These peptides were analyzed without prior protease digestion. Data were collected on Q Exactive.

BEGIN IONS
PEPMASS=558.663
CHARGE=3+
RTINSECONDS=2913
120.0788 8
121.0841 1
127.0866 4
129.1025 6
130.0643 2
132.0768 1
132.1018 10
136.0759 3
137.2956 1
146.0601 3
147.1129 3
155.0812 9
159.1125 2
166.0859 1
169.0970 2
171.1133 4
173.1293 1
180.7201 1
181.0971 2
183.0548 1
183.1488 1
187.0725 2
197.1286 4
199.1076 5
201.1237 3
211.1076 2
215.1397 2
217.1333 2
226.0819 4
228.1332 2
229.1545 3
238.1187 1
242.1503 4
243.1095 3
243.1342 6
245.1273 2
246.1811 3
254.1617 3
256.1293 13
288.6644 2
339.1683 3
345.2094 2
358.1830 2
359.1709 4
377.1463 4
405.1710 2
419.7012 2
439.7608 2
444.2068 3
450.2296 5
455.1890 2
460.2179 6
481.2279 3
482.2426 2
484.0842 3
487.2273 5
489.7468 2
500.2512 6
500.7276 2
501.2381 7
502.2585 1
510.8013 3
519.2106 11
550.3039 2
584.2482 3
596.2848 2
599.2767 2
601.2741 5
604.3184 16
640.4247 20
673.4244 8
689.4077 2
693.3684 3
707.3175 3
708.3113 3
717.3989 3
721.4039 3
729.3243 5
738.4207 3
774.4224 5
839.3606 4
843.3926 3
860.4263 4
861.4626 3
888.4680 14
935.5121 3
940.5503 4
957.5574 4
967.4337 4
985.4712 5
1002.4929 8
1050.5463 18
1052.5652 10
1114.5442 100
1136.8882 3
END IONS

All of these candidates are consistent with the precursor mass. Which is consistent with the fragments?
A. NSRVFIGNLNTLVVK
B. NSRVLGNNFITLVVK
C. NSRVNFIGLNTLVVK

It's A: NSRVFIGNLNTLVVK. The number of matched b and y ions is 9 for A, 5 for B and 6 for C.

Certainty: confident
Interpreted peaks:
147.1129,y1
246.1811,y2
173.1293,y3++
673.4244,y6
358.1830,b3
604.3184,b5
717.3989,b6
774.4224,b7
888.4680,b8
129.1025,y1-H2O
229.1545,y2-NH3
940.5503,y9-NH3
689.4077,a6
120.0788,imm F